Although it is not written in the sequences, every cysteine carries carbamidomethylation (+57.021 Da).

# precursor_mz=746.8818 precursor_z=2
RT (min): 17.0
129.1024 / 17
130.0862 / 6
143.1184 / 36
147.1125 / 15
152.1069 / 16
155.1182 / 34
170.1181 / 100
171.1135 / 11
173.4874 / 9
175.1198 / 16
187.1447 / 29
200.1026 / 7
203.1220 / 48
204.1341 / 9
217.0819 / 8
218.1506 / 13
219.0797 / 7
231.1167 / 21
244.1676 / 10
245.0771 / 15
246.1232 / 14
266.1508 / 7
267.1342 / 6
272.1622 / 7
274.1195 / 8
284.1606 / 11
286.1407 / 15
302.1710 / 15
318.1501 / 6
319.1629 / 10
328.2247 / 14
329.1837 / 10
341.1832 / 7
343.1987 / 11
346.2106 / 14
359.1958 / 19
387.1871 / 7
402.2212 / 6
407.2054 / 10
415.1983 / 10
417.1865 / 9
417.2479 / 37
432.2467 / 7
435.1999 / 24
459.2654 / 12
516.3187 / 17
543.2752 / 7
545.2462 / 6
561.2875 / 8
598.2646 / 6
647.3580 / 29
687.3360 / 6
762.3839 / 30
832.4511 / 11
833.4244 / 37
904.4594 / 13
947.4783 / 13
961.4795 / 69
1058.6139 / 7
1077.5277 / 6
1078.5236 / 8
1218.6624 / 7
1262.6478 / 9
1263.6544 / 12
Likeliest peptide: VMSK(hib)GAADMVAQAK
Posterior probability: 90%
Modified residues: hydroxyisobutyrylation on K4
Molecular formula: C62H109N17O21S2
Mass error: +4.4 ppm
Explained intensity: 45%
Bond coverage: 12 of 13
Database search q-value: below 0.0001
Precursor neutral mass: 1491.749 Da
Ions assigned:
147.1125	y1
218.1506	y2
346.2106	y3
417.2479	y4
516.3187	y5
647.3580	y6
762.3839	y7
833.4244	y8
904.4594	y9
961.4795	y10
1262.6478	y12
231.1167	b2
318.1501	b3
129.1024	y1-H2O
130.0862	y1-NH3
329.1837	y3-NH3
415.1983	b8-NH3^2
203.1220	a2
200.1026	internal GAA
341.1832	internal SK(hib)G-H2O
343.1987	internal K(hib)GA
359.1958	internal SK(hib)G
1263.6544	y12 iso1

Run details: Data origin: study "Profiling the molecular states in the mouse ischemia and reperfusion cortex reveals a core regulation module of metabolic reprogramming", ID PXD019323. Source species: Mus musculus. Protease used: trypsin. MS2 spectra: HCD, acquired on Q Exactive Plus.